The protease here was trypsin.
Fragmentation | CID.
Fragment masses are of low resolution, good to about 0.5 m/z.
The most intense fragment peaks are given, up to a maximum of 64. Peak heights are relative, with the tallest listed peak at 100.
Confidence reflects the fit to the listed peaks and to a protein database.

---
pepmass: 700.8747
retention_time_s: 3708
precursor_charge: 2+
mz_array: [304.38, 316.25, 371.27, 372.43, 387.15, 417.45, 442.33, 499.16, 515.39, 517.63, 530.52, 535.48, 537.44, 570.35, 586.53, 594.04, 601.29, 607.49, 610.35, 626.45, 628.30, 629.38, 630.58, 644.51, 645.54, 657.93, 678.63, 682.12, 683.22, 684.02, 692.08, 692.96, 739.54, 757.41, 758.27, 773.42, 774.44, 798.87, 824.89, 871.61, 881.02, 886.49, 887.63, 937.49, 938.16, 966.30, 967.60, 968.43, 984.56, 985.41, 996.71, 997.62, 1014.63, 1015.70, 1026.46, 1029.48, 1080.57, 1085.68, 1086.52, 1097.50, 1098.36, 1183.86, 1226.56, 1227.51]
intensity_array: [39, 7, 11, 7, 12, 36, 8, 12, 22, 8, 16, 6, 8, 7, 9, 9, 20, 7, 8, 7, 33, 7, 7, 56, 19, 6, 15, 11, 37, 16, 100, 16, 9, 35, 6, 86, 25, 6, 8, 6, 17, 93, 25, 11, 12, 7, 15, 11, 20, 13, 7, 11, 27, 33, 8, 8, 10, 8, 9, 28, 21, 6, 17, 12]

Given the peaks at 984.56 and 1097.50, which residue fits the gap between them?
gap=112.94; residue=leucine or isoleucine (L/I); residue mass=113.08

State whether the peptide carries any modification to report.
No modification to report.

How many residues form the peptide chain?
It has 12 residues.

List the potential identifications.
  LSDAQLENILER, high, 99%

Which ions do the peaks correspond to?
692.08 (precursor-H2O(2+)); 886.49 (y7); 773.42 (y6); 644.51 (y5); 304.38 (y2); 417.45 (y3); 757.41 (b7); 628.30 (b6); 1097.50 (b10); 1014.63 (y8); 887.63 (y7 isotope); 774.44 (y6 isotope); 515.39 (b5); 1098.36 (b10 isotope); 984.56 (b9); 645.54 (y5 isotope); 1226.56 (b11); 530.52 (y4); 967.60 (b9-NH3); 985.41 (b9 isotope); 387.15 (b4); 1227.51 (b11 isotope); 997.62 (y8-NH3); 968.43 (b9-NH3 isotope); 1080.57 (b10-NH3); 739.54 (b7-H2O); 1085.68 (y9); 610.35 (b6-H2O); 316.25 (b3); 626.45 (y5-H2O); 996.71 (y8-H2O); 629.38 (b6 isotope); 758.27 (b7 isotope); 871.61 (b8)

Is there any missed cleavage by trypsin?
Zero missed sites.

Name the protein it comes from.
Uncharacterized protein (SAMN02745229_04124, A0A1M6GQI3, Butyrivibrio fibrisolvens), residues 254 to 265.

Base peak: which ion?
The peak at m/z 692.08 comes from precursor-H2O(2+), that is, the whole peptide after loss of water.

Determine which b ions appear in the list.
b3, b4, b5, b6, b7, b8, b9, b10 and b11.